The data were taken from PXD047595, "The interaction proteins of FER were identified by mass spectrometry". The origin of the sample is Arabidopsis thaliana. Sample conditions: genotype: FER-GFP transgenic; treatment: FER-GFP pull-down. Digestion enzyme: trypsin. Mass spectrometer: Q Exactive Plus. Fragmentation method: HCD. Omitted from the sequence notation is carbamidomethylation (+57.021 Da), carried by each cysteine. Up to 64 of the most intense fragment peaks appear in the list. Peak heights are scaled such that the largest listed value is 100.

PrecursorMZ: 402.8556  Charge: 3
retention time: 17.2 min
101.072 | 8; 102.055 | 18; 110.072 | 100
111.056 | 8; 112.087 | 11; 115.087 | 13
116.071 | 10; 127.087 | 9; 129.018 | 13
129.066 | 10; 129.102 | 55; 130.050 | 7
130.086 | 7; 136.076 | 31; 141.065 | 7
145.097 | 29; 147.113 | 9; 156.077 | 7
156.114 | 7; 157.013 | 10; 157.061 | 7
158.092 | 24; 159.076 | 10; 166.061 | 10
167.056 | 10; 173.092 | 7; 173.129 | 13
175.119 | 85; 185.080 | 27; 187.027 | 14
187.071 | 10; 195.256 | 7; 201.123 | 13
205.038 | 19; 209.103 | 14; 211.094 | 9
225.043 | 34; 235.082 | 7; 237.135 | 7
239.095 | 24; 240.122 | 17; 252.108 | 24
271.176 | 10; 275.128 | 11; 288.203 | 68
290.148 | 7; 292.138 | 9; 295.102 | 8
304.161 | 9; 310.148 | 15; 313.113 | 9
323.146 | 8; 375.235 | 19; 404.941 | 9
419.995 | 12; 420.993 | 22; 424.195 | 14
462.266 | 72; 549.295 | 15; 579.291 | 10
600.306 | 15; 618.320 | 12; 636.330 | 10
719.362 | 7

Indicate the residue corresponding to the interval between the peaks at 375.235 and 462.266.
The two peaks differ by 87.031; this matches serine (S), residue mass 87.032.

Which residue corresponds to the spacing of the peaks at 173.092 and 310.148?
Taking the difference yields 137.056, in agreement with histidine (H), residue mass 137.059.

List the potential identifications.
TAHNM[Oxidation]SSSSLR (prob. 0.99)

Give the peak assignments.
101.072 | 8 ?; 102.055 | 18 ?; 110.072 | 100 H immonium
111.056 | 8 ?; 112.087 | 11 R-17 immonium; 115.087 | 13 ?
116.071 | 10 ?; 127.087 | 9 ?; 129.018 | 13 ?
129.066 | 10 ?; 129.102 | 55 ?; 130.050 | 7 ?
130.086 | 7 ?; 136.076 | 31 ?; 141.065 | 7 ?
145.097 | 29 a2; 147.113 | 9 ?; 156.077 | 7 ?
156.114 | 7 ?; 157.013 | 10 ?; 157.061 | 7 ?
158.092 | 24 y1-17; 159.076 | 10 ?; 166.061 | 10 ?
167.056 | 10 ?; 173.092 | 7 b2; 173.129 | 13 internal-SL-28
175.119 | 85 y1; 185.080 | 27 ?; 187.027 | 14 ?
187.071 | 10 ?; 195.256 | 7 ?; 201.123 | 13 internal-SL
205.038 | 19 ?; 209.103 | 14 internal-AH; 211.094 | 9 ?
225.043 | 34 ?; 235.082 | 7 ?; 237.135 | 7 ?
239.095 | 24 ?; 240.122 | 17 ?; 252.108 | 24 internal-HN
271.176 | 10 y2-17; 275.128 | 11 ?; 288.203 | 68 y2
290.148 | 7 ?; 292.138 | 9 b3-18; 295.102 | 8 ?
304.161 | 9 ?; 310.148 | 15 b3; 313.113 | 9 ?
323.146 | 8 internal-AHN; 375.235 | 19 y3; 404.941 | 9 ?
419.995 | 12 ?; 420.993 | 22 ?; 424.195 | 14 b4
462.266 | 72 y4; 549.295 | 15 y5; 579.291 | 10 ?
600.306 | 15 ?; 618.320 | 12 y6-18; 636.330 | 10 y6
719.362 | 7 ?

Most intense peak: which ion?
For m/z 110.072, the assignment is H immonium: the immonium ion of histidine.